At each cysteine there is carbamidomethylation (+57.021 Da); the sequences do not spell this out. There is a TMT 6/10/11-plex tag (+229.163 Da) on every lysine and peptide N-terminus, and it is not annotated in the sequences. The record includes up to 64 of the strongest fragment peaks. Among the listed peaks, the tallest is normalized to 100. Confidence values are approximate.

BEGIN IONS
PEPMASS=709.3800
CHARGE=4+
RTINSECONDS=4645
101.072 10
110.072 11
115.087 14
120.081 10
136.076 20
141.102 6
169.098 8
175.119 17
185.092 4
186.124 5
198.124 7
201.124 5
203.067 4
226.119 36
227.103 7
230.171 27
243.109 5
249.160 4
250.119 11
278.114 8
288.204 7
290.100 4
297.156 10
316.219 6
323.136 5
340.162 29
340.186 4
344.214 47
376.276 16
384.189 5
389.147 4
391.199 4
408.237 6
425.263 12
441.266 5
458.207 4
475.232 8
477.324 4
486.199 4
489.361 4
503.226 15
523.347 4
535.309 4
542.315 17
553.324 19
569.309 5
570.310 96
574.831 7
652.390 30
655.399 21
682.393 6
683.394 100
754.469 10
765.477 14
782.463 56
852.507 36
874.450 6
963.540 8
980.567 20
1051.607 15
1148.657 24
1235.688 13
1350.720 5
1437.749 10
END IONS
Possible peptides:
* NPELVPQNYISDSPAQSIVQHLR (0.99)
PTMs: only the fixed ones | Monoisotopic mass: 2833.4925 Da | Explained intensity: 89% | Backbone bonds with an ion: 18 of 22 | Source protein: von Willebrand factor A domain-containing protein 8 (Vwa8, Q8CC88) | Location: 71-93 | Measured neutral mass: 2833.491 Da
Labelled peaks: 175.119 = y(1); 288.204 = y(2); 425.263 = y(3); 553.324 = y(4); 652.390 = y(5); 765.477 = y(6); 852.507 = y(7); 980.567 = y(8); 1051.607 = y(9); 1148.657 = y(10); 574.831 = y(10)^2; 1235.688 = y(11); 1350.720 = y(12); 1437.749 = y(13); 344.214 = b(1); 441.266 = b(2); 570.310 = b(3); 683.394 = b(4); 782.463 = b(5); 408.237 = y(3)-NH3; 535.309 = y(4)-H2O; 963.540 = y(8)-NH3; 316.219 = a(1); 542.315 = a(3); 655.399 = a(4); 754.469 = a(5); 141.102 = PA-CO internal; 169.098 = PA internal; 185.092 = SP internal; 198.124 = PQ-CO internal; 201.124 = IS internal; 203.067 = SD internal; 226.119 = PQ internal; 227.103 = PE internal; 243.109 = QN internal; 250.119 = NY-CO internal; 278.114 = NY internal; 290.100 = SDS internal; 297.156 = PAQ internal; 340.162 = PQN internal; 340.186 = PEL internal; 384.189 = SPAQ internal; 391.199 = NYI internal; 503.226 = PQNY internal; 101.072 = imm(Q); 110.072 = imm(H); 136.076 = imm(Y); 230.171 = cleaved tag

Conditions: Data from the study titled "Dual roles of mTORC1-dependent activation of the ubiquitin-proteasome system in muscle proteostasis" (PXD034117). The analysed material came from Mus musculus. Protease used: trypsin. Acquisition instrument: Q Exactive HF.